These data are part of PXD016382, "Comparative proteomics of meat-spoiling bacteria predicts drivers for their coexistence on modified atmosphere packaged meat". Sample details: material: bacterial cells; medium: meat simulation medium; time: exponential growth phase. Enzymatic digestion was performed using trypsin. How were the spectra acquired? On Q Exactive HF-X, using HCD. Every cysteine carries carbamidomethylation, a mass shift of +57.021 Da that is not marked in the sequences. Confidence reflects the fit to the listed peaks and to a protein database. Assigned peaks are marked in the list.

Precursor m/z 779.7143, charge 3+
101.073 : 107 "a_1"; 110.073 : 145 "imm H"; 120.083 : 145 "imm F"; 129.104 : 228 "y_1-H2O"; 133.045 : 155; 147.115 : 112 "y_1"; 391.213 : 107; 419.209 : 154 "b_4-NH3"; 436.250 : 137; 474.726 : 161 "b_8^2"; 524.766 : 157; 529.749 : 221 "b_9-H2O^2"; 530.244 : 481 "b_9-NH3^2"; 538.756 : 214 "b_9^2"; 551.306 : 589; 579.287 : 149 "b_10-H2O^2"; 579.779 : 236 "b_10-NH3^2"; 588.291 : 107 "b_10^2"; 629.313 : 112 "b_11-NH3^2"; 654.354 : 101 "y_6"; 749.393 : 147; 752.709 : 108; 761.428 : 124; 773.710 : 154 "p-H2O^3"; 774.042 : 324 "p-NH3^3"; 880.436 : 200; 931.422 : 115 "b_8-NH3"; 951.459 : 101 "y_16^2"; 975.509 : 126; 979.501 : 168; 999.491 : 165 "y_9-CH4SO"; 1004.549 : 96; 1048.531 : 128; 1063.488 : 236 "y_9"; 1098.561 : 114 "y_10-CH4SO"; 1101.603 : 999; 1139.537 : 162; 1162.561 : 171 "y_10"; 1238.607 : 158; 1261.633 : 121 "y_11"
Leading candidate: QGIHPDYHQVVFM(+15.99)DTTTGFK, 90%
Modified residues: oxidation on M13
Formula: C105H153N27O32S
Calculated monoisotopic mass: 2336.0896 Da
Bonds covered: 7 of 19
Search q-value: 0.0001
Taxon: Carnobacterium maltaromaticum
Neutral mass: 2336.121 Da
Likely also present: SSSKPYVMVCVPSGVTEVEKR, 3+, precursor 780.40. Ions: 749.393 -> b_7 | 761.428 -> y_6 | 880.436 -> b_8 | 979.501 -> b_9 | 1004.549 -> y_9 | 1101.603 -> y_10 | 1139.537 -> b_10 | 1238.607 -> b_11